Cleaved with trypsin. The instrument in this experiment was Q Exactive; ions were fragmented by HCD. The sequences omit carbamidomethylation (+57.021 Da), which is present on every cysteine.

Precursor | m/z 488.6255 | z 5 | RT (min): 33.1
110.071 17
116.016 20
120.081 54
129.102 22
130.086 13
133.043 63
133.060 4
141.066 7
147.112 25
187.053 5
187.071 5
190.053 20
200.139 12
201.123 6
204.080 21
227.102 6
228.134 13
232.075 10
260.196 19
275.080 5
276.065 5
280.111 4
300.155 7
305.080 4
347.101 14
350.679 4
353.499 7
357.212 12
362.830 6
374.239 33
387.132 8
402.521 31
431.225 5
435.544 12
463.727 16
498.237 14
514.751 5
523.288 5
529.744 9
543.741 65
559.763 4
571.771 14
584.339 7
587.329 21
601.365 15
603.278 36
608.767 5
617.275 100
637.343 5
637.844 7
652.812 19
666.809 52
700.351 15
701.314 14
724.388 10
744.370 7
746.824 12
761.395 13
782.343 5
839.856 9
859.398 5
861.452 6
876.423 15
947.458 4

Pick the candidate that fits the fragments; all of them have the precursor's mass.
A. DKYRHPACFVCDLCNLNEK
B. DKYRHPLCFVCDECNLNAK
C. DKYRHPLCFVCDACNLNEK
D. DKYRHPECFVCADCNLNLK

Candidate D.

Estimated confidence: 99%
Labelled peaks: [(110.07, "Imm-H"), (120.08, "Imm-F"), (129.10, "y1-H2O+"), (130.09, "y1-NH3+"), (133.04, "Imm-C(cam)"), (147.11, "y1+"), (187.07, "int(AD)"), (200.14, "int(NL-CO)"), (204.08, "int(CA-CO)"), (227.10, "b2-NH3+"), (228.13, "int(NL)"), (232.08, "int(CA)"), (260.20, "y2+"), (275.08, "int(CN)"), (276.07, "int(DC)"), (347.10, "int(CAD)"), (350.68, "b5++"), (357.21, "y3-NH3+"), (362.83, "b8+++"), (374.24, "y3+"), (387.13, "int(PEC)"), (463.73, "b7++"), (543.74, "b8++"), (584.34, "y5-NH3+"), (601.37, "y5+"), (608.77, "b9-NH3++"), (617.28, "b9++"), (666.81, "b10++"), (700.35, "b5+"), (744.37, "y6-NH3+"), (746.82, "b11++"), (761.40, "y6+"), (782.34, "b12++"), (839.86, "b13++"), (859.40, "y7-NH3+"), (876.42, "y7+"), (947.46, "y8+")]